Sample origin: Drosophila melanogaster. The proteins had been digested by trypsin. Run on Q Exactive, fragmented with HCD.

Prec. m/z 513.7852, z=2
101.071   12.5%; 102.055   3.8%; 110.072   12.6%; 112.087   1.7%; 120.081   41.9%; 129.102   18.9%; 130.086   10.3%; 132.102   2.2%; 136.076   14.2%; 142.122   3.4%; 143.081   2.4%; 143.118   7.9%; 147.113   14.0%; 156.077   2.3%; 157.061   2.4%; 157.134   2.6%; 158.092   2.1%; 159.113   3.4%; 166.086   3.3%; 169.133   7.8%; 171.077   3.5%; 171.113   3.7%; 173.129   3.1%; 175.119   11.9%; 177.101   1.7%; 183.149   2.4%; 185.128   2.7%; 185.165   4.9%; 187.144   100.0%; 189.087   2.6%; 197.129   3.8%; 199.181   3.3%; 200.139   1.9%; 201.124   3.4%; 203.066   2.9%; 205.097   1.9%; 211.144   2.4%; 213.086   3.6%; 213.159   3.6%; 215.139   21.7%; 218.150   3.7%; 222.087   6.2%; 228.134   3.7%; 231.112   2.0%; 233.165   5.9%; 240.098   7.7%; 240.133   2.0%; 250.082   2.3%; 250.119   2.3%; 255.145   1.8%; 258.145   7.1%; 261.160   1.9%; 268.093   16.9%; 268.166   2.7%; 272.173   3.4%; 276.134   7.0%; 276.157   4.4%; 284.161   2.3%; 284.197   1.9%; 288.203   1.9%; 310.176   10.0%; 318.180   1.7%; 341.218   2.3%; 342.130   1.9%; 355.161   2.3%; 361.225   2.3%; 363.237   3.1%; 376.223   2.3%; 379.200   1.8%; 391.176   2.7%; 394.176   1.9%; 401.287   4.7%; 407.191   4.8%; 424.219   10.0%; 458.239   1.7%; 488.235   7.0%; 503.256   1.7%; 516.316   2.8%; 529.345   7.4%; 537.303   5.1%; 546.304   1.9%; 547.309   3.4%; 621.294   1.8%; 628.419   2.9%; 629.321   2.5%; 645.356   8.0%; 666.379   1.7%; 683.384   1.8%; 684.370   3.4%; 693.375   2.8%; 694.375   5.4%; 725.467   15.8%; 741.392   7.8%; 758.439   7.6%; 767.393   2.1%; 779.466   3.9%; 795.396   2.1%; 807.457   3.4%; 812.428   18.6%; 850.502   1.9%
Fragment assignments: 120.081: F immonium, 129.102: y1-H2O, 130.086: y1-NH3, 136.076: Y immonium, 147.113: y1, 157.134: int(LA-CO), 177.101: int(GF-CO), 185.128: int(LA), 187.144: a2, 197.129: b2-H2O, 200.139: int(LN-CO), 205.097: int(GF), 215.139: b2, 228.134: int(LN), 233.165: int(FL-CO), 261.160: int(FL), 268.166: b3-H2O, 276.134: int(AGF), 310.176: y2, 318.180: int(GFL), 407.191: y3-NH3, 424.219: y3, 537.303: y4, 684.370: y5, 741.392: y6, 795.396: y7-NH3, 812.428: y7
Proposed sequence: TLAGFLNYK, 0.99
Mods: none | Molecular formula: C49H75N11O13 | Monoisotopic mass: 1025.5546 Da | Precursor error: +1.2 ppm | Explained intensity: 52% | Stretches of unproven order: T1-L2